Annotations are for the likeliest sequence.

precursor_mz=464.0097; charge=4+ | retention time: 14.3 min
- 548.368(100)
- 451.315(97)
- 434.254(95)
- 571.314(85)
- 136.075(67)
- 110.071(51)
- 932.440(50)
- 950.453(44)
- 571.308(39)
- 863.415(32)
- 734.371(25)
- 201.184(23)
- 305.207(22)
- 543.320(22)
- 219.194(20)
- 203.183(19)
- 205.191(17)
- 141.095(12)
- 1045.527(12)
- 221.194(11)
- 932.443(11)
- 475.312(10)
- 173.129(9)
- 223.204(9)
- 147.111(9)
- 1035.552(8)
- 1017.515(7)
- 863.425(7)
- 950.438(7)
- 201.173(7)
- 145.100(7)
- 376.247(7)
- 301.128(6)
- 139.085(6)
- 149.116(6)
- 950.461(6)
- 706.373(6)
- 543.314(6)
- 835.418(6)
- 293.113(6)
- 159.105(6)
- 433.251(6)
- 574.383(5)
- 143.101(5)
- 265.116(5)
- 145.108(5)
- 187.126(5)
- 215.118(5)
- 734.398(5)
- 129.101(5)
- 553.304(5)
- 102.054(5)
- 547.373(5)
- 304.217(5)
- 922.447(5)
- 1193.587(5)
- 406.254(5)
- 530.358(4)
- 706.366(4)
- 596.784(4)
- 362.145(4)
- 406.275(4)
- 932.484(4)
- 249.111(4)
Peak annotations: 451.315 y1; 548.368 y2; 434.254 b1; 571.314 b2; 734.371 b3; 863.425 b4; 950.453 b5; 596.784 b7++; 530.358 y2-H2O; 553.304 b2-H2O; 932.440 b5-H2O; 1045.527 b6-H2O; 406.254 a1; 543.320 a2; 706.373 a3; 835.418 a4; 922.447 a5; 265.116 internal-YE-CO; 293.113 internal-YE; 301.128 internal-HY; 102.054 E immonium; 110.071 H immonium; 136.075 Y immonium
Top hit: [+304.2054]-EHYESIEIPK[+304.2054] - 99%
Mods: an iTRAQ 8-plex tag on the N-terminus and an iTRAQ 8-plex tag on K10; Elemental formula: C70[13C]14H133N19[15N]2O25; Bonds covered: 8 of 9; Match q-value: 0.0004; Source protein: ATP synthase subunit d, mitochondrial (Ahy_A09g041504, A0A444XT34); Location: 81-90; Organism: Arachis hypogaea; Measured neutral mass: 1852.010 Da; Residues the ladder does not order: I6-E7

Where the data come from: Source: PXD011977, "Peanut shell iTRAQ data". The sample material stems from Arachis hypogaea. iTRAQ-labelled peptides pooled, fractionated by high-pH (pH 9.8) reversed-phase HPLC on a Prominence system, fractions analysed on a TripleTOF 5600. Experimental condition: run type: fraction series; material: shell; extract: high-pH reversed-phase peptide fraction; itraq channels: mixed treatment conditions. Proteolysis was carried out with trypsin. Acquisition was done on TripleTOF 5600.